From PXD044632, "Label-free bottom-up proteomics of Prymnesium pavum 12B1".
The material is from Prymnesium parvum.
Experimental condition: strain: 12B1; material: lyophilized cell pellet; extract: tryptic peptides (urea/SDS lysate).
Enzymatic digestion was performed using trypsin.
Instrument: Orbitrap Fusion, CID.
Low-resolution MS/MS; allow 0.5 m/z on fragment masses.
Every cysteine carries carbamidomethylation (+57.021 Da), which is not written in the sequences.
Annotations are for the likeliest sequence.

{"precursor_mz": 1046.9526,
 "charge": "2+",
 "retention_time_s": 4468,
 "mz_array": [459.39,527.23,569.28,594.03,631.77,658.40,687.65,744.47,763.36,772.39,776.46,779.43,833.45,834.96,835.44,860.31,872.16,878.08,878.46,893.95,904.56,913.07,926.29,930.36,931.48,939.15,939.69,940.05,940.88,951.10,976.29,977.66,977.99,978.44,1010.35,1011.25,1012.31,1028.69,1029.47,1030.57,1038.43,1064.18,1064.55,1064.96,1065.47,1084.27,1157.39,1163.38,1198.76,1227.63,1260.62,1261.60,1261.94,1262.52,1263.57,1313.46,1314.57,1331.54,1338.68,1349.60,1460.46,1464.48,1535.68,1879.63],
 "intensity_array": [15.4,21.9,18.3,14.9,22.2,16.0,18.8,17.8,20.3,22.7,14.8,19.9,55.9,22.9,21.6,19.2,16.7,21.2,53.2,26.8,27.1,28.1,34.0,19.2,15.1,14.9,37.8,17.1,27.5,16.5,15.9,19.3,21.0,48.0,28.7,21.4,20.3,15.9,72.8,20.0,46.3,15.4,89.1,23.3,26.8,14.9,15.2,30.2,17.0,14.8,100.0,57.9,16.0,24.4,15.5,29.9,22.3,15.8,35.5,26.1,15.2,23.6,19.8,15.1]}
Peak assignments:
mz,ion
763.36,y_7
878.46,y_8 +D
977.66,y_9 +V
1064.55,y_10 +S
1163.38,y_11 +V
1349.60,y_13 +GE
1464.48,y_14 +D
1535.68,y_15 +A
744.47,b_8
930.36,b_10 +GE
1029.47,b_11 +V
860.31,y_8-H2O
1331.54,y_13-H2O
1313.46,b_14-NH3
1038.43,parent-H2O++
1030.57,b_11 13C
1314.57,b_14-NH3 13C
Leading candidate: AGVDTNADGEVSVDEMEGAAR - 0.90
Formula: C82H133N25O37S; Mass error: -5.2 ppm; Matched intensity: 32%; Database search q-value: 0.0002; Protein match: EF-hand domain-containing protein (AB1Y20_011526, A0AB34IK96); Residues: 49-69; Measured neutral mass: 2091.891 Da; Residues whose order the peaks leave open: A1-N6, G9-E10, E15-R21